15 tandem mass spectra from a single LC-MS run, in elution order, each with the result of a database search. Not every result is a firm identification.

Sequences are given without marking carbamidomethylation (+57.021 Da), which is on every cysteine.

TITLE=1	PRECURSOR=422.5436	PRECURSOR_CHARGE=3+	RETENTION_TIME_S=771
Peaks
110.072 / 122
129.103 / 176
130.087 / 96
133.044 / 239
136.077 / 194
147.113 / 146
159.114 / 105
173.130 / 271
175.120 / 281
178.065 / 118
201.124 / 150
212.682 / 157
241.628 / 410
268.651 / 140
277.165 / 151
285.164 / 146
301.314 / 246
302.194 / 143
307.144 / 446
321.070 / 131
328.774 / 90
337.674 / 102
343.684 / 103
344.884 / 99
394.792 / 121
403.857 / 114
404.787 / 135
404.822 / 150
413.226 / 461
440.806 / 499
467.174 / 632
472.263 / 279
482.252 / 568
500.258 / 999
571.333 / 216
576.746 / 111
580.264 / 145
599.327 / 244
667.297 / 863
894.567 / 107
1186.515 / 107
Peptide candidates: {"RAGQSVSLCCK": "99%"}
Monoisotopic mass: 1264.6016 Da
Source protein: Cartilage intermediate layer protein 1 (CILP, O75339)
Organism: Homo sapiens
Peaks accounted for:
* 129.103 = y1-H2O
* 130.087 = y1-NH3
* 133.044 = immonium C(cam)
* 147.113 = y1
* 173.130 = SL-CO internal
* 201.124 = SL internal
* 241.628 = b5-H2O++
* 285.164 = b3
* 307.144 = y2
* 321.070 = CC internal
* 343.684 = b7++
* 413.226 = b4
* 467.174 = y3
* 472.263 = a5
* 482.252 = b5-H2O
* 500.258 = b5
* 571.333 = a6
* 580.264 = y4
* 599.327 = b6
* 667.297 = y5

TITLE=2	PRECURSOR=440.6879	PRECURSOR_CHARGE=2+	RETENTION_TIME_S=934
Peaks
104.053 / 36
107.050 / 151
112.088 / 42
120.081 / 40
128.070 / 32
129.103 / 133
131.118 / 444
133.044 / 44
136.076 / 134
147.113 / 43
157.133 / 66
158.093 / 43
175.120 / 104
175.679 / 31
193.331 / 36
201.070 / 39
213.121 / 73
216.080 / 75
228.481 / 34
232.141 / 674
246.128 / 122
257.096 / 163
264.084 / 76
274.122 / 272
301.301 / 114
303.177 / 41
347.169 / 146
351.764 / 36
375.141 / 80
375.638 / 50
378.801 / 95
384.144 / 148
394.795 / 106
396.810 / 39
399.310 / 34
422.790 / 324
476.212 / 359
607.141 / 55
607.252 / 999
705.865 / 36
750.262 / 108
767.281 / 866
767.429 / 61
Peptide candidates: {"ICMEDGR": "99%"}
Monoisotopic mass: 879.3579 Da
Source protein: Sushi repeat-containing protein SRPX2 (SRPX2, O60687)
Organism: Homo sapiens
Peaks accounted for:
* 104.053 = immonium M
* 112.088 = immonium R-NH3
* 133.044 = immonium C(cam)
* 158.093 = y1-NH3
* 175.120 = y1
* 232.141 = y2
* 246.128 = a2
* 274.122 = b2
* 347.169 = y3
* 375.141 = y6-H2O++
* 375.638 = y6-NH3++
* 384.144 = y6++
* 476.212 = y4
* 607.252 = y5
* 750.262 = y6-NH3
* 767.281 = y6

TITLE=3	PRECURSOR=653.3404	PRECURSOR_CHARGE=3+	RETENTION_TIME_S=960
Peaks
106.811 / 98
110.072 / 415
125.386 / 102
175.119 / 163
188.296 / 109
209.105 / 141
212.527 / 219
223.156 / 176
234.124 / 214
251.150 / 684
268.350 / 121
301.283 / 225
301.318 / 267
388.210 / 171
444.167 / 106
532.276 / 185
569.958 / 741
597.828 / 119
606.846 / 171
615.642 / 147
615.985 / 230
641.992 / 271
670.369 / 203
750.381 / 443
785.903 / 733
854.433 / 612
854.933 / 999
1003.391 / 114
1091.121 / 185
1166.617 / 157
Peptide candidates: {"LHHACQGAPVLRPSVCR": "90%"}
Monoisotopic mass: 1956.9887 Da
Source protein: Fibroblast growth factor-binding protein 2 (FGFBP2, Q9BYJ0)
Organism: Homo sapiens
Peaks accounted for:
* 110.072 = immonium H
* 175.119 = y1
* 209.105 = HA internal
* 223.156 = a2
* 251.150 = b2
* 388.210 = b3
* 569.958 = y15+++
* 597.828 = y11-NH3++
* 615.642 = y16+++
* 670.369 = y12++
* 750.381 = y13++
* 785.903 = y14++
* 854.433 = y15++
* 854.933 = y15++ isotope

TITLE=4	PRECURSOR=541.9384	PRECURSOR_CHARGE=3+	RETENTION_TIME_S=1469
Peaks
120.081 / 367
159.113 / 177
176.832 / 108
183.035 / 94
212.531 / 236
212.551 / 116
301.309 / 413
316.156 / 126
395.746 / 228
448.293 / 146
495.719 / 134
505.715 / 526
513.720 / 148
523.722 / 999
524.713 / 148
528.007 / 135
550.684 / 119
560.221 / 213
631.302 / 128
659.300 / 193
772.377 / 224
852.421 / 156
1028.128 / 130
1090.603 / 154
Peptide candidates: {"RENCVLFSQSAQGK": "60%"}
Peaks accounted for:
* 120.081 = immonium F
* 560.221 = b4
* 631.302 = a5
* 659.300 = b5
* 772.377 = b6
* 852.421 = y8

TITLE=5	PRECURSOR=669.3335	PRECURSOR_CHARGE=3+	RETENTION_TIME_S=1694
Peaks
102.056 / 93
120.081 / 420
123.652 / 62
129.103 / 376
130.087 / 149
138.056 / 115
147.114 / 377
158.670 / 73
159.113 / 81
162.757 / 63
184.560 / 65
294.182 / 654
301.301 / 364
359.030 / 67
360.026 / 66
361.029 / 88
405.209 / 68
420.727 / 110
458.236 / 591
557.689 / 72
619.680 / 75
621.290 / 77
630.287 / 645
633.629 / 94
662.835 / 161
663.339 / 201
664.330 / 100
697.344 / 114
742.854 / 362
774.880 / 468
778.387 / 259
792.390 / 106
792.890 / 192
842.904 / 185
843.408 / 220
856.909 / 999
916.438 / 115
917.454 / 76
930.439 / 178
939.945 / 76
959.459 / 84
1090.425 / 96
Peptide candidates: {"SVRDPERPGTSAACVEFK": "90%"}
Monoisotopic mass: 2004.9687 Da
Source protein: Cartilage intermediate layer protein 2 (CILP2, Q8IUL8)
Organism: Homo sapiens
Peaks accounted for:
* 102.056 = immonium E
* 120.081 = immonium F
* 129.103 = y1-H2O
* 130.087 = y1-NH3
* 147.114 = y1
* 159.113 = a2
* 294.182 = y2
* 405.209 = y3-H2O
* 420.727 = b7++
* 458.236 = b4
* 662.835 = b13++
* 663.339 = prec-H2O+++
* 742.854 = b14++
* 774.880 = y14++
* 792.390 = b15++
* 792.890 = b15++ isotope
* 856.909 = b16++
* 930.439 = b17++

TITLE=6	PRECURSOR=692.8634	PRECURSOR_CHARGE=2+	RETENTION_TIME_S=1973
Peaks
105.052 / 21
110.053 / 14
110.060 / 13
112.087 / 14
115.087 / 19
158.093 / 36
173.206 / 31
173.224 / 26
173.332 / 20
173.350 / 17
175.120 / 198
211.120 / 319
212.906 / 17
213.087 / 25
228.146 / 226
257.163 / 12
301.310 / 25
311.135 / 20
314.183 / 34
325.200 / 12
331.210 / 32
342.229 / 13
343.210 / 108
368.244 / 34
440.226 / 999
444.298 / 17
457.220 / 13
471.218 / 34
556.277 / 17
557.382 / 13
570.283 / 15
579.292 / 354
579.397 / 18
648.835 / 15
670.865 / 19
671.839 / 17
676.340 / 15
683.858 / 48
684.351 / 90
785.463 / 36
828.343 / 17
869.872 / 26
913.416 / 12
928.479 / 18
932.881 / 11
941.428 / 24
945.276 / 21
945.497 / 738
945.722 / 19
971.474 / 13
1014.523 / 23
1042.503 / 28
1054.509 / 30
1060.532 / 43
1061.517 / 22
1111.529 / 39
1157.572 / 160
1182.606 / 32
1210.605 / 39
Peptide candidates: {"ARPDNERQKDR": "90%"}
Monoisotopic mass: 1383.6967 Da
Source protein: TRAF3-interacting protein 1 (TRAF3IP1, Q8TDR0)
Organism: Homo sapiens
Peaks accounted for:
* 112.087 = immonium R-NH3
* 158.093 = y1-NH3
* 175.120 = y1
* 211.120 = b2-NH3
* 213.087 = PD internal
* 228.146 = b2
* 257.163 = QK internal
* 325.200 = b3
* 440.226 = b4
* 570.283 = y9-H2O++
* 579.292 = y9++
* 648.835 = y10-NH3++
* 683.858 = prec-H2O++
* 684.351 = prec-NH3++
* 928.479 = y7-NH3
* 945.497 = y7
* 1042.503 = y8-H2O
* 1060.532 = y8
* 1157.572 = y9
* 1182.606 = a10
* 1210.605 = b10

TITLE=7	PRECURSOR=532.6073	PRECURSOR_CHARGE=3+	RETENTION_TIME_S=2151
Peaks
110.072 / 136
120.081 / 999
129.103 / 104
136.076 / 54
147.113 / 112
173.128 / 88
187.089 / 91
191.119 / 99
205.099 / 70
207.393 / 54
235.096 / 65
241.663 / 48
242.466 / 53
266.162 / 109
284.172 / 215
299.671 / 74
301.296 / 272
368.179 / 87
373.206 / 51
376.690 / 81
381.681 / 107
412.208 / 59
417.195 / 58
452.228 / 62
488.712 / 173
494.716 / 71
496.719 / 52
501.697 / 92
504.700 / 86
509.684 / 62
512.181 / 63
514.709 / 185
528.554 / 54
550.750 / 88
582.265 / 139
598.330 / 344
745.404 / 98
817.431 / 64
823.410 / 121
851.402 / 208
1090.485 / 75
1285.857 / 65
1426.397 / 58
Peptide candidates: {"FYRDPTAFGSGIHK": "90%"}
Monoisotopic mass: 1594.7892 Da
Source protein: Hyaluronan and proteoglycan link protein 1 (HAPLN1, P10915)
Organism: Homo sapiens
Peaks accounted for:
* 110.072 = immonium H
* 120.081 = immonium F
* 129.103 = y1-H2O
* 136.076 = immonium Y
* 147.113 = y1
* 205.099 = FG internal
* 266.162 = y2-H2O
* 284.172 = y2
* 299.671 = y6++
* 373.206 = y7++
* 381.681 = b6-H2O++
* 417.195 = b7-H2O++
* 582.265 = b4
* 598.330 = y6
* 745.404 = y7
* 823.410 = a7
* 851.402 = b7

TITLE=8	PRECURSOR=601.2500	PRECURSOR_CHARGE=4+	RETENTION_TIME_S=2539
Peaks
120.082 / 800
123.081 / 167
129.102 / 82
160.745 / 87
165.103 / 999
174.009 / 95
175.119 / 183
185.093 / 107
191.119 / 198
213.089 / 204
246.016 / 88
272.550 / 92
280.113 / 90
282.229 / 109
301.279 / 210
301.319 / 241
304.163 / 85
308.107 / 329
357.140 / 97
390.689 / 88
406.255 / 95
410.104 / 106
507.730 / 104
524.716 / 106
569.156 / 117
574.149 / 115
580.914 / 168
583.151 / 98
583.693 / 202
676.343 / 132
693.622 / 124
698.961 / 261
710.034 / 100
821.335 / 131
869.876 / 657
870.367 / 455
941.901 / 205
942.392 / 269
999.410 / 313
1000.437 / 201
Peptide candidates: {"FCPDGSPSECHEHADCVLER": "90%"}
Monoisotopic mass: 2400.9522 Da
Source protein: Cartilage oligomeric matrix protein (COMP, P49747)
Organism: Homo sapiens
Peaks accounted for:
* 120.082 = immonium F
* 175.119 = y1
* 280.113 = a2
* 304.163 = y2
* 308.107 = b2
* 357.140 = PDGS internal
* 676.343 = y5
* 698.961 = y18+++
* 821.335 = y13++
* 869.876 = y14++
* 941.901 = y16++
* 999.410 = y17++

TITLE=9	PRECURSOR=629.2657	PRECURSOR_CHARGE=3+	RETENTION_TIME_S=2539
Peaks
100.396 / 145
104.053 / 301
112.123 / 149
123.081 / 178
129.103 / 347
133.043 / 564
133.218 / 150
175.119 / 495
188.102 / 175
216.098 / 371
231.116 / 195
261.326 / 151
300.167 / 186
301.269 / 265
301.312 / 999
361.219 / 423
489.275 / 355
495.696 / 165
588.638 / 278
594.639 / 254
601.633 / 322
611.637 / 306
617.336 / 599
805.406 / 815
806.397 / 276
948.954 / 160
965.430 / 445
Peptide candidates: {"NTVMECDACGMQQSVR": "90%"}
Monoisotopic mass: 1884.7587 Da
Source protein: Cartilage oligomeric matrix protein (COMP, P49747)
Organism: Homo sapiens
Peaks accounted for:
* 104.053 = immonium M
* 133.043 = immonium C(cam)
* 175.119 = y1
* 188.102 = a2
* 216.098 = b2
* 231.116 = VM internal
* 300.167 = y5-H2O++
* 361.219 = y3
* 489.275 = y4
* 617.336 = y5
* 805.406 = y7
* 965.430 = y8

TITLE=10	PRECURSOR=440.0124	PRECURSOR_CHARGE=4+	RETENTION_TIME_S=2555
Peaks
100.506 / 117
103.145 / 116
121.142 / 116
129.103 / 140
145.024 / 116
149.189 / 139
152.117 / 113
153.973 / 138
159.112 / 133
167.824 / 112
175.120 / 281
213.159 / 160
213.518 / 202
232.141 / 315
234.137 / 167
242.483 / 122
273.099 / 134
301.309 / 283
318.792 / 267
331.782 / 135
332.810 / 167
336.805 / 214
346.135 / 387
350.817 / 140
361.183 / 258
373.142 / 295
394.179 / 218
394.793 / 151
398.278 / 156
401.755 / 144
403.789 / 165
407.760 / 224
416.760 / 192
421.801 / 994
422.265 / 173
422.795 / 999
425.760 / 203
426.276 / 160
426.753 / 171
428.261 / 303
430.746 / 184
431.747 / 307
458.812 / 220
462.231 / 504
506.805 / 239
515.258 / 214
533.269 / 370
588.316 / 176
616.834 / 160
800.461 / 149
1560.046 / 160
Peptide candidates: {"VSKEKEVVLLVATEGR": "90%"}
Monoisotopic mass: 1756.0094 Da
Source protein: Aggrecan core protein (ACAN, P16112)
Organism: Homo sapiens
Peaks accounted for:
* 159.112 = a2
* 175.120 = y1
* 232.141 = y2
* 361.183 = y3
* 462.231 = y4
* 506.805 = b9++
* 515.258 = y5-H2O
* 533.269 = y5

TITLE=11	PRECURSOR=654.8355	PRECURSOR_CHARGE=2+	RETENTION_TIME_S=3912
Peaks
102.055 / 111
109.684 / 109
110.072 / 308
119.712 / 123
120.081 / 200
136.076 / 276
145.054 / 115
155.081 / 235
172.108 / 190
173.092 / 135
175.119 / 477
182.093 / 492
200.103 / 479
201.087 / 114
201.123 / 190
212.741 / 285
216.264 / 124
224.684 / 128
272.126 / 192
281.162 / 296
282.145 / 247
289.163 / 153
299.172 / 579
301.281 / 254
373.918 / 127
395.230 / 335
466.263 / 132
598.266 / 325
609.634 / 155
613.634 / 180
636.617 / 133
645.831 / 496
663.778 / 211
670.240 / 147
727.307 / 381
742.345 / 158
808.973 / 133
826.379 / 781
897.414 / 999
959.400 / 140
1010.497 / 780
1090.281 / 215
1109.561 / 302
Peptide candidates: {"QAVLAVEYMER": "99%"}
Monoisotopic mass: 1307.6544 Da
Source protein: Matrilin-4 (MATN4, O95460)
Organism: Homo sapiens
Peaks accounted for:
* 102.055 = immonium E
* 136.076 = immonium Y
* 172.108 = a2
* 175.119 = y1
* 182.093 = b2-H2O
* 200.103 = b2
* 281.162 = b3-H2O
* 282.145 = b3-NH3
* 299.172 = b3
* 395.230 = b4-NH3
* 466.263 = b5-NH3
* 598.266 = y4
* 645.831 = prec-H2O++
* 727.307 = y5
* 826.379 = y6
* 897.414 = y7
* 1010.497 = y8
* 1109.561 = y9

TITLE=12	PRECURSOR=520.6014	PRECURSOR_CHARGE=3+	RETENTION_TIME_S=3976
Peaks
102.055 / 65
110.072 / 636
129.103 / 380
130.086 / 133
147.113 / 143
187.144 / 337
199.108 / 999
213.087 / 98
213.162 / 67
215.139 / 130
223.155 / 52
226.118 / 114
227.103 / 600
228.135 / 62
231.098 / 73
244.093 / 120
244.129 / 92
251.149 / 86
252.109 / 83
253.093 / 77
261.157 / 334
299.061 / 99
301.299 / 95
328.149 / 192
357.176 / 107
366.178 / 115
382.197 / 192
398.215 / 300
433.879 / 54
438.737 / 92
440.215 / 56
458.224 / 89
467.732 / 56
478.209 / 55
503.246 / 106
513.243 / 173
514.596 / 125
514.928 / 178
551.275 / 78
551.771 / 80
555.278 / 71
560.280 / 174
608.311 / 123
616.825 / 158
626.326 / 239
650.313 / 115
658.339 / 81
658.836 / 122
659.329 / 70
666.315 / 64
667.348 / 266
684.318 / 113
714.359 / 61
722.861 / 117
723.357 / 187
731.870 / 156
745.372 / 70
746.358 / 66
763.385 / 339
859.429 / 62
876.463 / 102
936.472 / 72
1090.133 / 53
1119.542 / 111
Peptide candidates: {"EPTLNKVLDACDGK": "60%"}
Peaks accounted for:
* 102.055 = a1
* 129.103 = y1-H2O
* 130.086 = y1-NH3
* 147.113 = y1
* 199.108 = a2
* 227.103 = b2
* 231.098 = y4-H2O++
* 328.149 = b3
* 503.246 = y9++
* 514.596 = prec-H2O+++
* 514.928 = prec-NH3+++
* 551.275 = y10-H2O++
* 551.771 = y10-NH3++
* 555.278 = b5
* 560.280 = y10++
* 608.311 = y11-NH3++
* 616.825 = y11++
* 658.339 = y12-H2O++
* 658.836 = y12-NH3++
* 667.348 = y12++
* 1119.542 = y10

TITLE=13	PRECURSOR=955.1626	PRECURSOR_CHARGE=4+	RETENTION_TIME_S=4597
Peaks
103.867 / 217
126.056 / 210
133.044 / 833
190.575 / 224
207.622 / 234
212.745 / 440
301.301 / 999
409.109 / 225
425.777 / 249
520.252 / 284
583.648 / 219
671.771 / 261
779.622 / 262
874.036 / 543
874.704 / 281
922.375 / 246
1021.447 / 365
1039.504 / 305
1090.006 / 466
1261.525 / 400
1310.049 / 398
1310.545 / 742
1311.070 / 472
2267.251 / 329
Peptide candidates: {"ETEGHVICLCPPGYTGEHCNIDQEVCEEGWNK": "60%"}
Peaks accounted for:
* 133.044 = immonium C(cam)
* 520.252 = b9++
* 922.375 = y7
* 1021.447 = y8
* 1039.504 = b9
* 1261.525 = y21++
* 1310.049 = y22++
* 1310.545 = y22++ isotope

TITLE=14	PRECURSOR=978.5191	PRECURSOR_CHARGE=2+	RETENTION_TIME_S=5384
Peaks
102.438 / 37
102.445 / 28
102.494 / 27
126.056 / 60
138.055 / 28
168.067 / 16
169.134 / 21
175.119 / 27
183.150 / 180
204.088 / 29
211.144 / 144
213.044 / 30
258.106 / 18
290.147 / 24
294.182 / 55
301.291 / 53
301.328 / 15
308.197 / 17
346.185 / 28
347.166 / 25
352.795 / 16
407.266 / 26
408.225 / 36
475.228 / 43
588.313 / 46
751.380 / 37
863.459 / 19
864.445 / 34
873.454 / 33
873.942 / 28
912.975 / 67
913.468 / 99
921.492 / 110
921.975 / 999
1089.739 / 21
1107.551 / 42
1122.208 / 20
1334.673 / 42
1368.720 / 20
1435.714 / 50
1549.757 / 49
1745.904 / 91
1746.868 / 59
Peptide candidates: {"IPPCKGITEETQKALDR": "90%"}
Monoisotopic mass: 1955.0146 Da
Source protein: Mediator of RNA polymerase II transcription subunit 14 (MED14, O60244)
Organism: Homo sapiens
Peaks accounted for:
* 175.119 = y1
* 183.150 = a2
* 211.144 = b2
* 290.147 = y2
* 308.197 = b3
* 864.445 = y15-H2O++
* 873.454 = y15++
* 912.975 = y16-H2O++
* 913.468 = y16-NH3++
* 921.975 = y16++
* 1107.551 = b10-H2O
* 1745.904 = y15

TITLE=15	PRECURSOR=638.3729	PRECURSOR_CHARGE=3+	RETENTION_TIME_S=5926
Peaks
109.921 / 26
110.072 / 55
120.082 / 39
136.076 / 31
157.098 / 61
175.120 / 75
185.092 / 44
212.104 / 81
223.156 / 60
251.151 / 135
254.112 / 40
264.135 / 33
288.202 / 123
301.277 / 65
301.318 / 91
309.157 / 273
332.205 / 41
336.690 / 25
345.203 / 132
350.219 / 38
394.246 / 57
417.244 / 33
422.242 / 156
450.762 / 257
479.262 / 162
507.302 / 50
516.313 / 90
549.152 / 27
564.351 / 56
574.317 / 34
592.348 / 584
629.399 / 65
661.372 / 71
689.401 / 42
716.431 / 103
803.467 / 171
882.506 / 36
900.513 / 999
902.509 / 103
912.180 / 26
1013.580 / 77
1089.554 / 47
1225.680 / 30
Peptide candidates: {"LAGTIGRSTRELVGDVLR": "60%"}
Peaks accounted for:
* 175.120 = y1
* 288.202 = y2
* 450.762 = y8++
* 507.302 = b10++
* 882.506 = y8-H2O
* 900.513 = y8
* 1013.580 = b10

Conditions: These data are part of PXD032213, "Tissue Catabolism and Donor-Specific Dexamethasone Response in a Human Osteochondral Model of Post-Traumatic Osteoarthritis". Sample origin: Homo sapiens. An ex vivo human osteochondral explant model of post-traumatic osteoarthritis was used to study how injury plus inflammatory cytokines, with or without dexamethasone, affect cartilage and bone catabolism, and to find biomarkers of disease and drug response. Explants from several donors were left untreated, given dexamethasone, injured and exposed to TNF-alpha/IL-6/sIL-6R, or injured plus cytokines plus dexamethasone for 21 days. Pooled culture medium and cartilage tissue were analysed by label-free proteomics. Experimental condition: material: articular cartilage; clinical group: normal (Collins grade 0-1); treatment: no treatment; time: 21 days culture; medium: low-glucose phenol red-free DMEM. The digesting enzyme was trypsin. Tandem mass spectra were obtained on Q Exactive HF-X by means of HCD fragmentation.